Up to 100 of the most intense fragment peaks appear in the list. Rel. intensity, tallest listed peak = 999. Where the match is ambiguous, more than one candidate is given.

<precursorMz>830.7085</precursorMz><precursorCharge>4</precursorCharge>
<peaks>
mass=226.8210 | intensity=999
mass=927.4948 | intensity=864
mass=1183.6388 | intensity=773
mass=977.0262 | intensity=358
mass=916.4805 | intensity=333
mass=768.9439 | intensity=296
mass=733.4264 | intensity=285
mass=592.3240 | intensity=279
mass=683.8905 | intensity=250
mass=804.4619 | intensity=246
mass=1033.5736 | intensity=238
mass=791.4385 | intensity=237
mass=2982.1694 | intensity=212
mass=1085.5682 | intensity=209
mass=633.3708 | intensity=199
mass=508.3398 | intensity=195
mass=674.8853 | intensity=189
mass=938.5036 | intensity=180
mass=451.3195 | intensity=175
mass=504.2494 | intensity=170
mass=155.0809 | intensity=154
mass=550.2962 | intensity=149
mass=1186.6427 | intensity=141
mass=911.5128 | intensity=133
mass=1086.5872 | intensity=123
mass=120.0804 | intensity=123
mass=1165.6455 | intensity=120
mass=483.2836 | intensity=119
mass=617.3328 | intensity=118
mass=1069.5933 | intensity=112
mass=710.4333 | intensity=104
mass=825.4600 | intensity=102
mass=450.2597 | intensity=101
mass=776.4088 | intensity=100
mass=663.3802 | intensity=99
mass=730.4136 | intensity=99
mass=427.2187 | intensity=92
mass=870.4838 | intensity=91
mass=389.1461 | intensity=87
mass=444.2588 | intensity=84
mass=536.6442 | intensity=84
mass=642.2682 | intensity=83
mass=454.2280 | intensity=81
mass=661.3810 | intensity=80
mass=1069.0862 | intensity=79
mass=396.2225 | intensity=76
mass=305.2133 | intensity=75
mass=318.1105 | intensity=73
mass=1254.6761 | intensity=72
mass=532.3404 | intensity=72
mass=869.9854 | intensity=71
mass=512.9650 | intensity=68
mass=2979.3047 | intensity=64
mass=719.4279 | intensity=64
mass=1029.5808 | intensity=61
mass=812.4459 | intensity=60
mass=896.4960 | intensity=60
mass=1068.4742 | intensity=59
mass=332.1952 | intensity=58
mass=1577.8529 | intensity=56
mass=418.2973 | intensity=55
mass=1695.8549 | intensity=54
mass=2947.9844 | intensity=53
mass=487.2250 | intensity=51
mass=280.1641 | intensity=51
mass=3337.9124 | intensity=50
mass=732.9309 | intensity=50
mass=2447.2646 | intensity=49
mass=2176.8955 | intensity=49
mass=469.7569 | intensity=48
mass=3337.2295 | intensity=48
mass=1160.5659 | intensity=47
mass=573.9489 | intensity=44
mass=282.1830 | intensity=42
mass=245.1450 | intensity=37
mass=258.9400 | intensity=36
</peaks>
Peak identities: 504.2494 y5; 617.3328 y6 +I; 730.4136 y7 +I; 916.4805 y9 +GE; 1086.5872 y11 +GI; 1183.6388 y12 +P; 592.3240 y12²⁺; 1254.6761 y13 +A; 791.4385 y16²⁺ +DVL; 418.2973 b1 +[+304.2071]-L; 532.3404 b2 +N; 661.3810 b3 +E; 776.4088 b4 +D; 633.3708 b6²⁺ +GK[+304.2071]; 683.8905 b7²⁺ +T; 733.4264 b8²⁺ +V; 768.9439 b9²⁺ +A; 804.4619 b10²⁺ +A; 869.9854 b11²⁺ +M; 927.4948 b12²⁺ +D; 977.0262 b13²⁺ +V; 1033.5736 b14²⁺ +L; 1069.0862 b15²⁺ +A; 487.2250 y5-NH3; 1695.8549 y17-NH3; 674.8853 b7-H2O²⁺; 155.0809 internal-PG; 318.1105 internal-AMD; 389.1461 internal-AAMD; 454.2280 internal-PGIGE; 305.2133 cleaved tag; 870.4838 b11²⁺ isotope; 1069.5933 b15²⁺ isotope
Peptide: [+304.2071]-LNEDGK[+304.2071]TVAAMDVLAPGIGEIIGGSQR (prob. 0.99)
Monoisotopic mass: 3318.8103 Da | Precursor mass error: -1.6 ppm | Matched intensity: 57% | Bond coverage: 19 of 26 | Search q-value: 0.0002 | Precursor neutral mass: 3318.805 Da

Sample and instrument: Cleavage enzyme: trypsin. For these measurements the instrument was Orbitrap Fusion Lumos.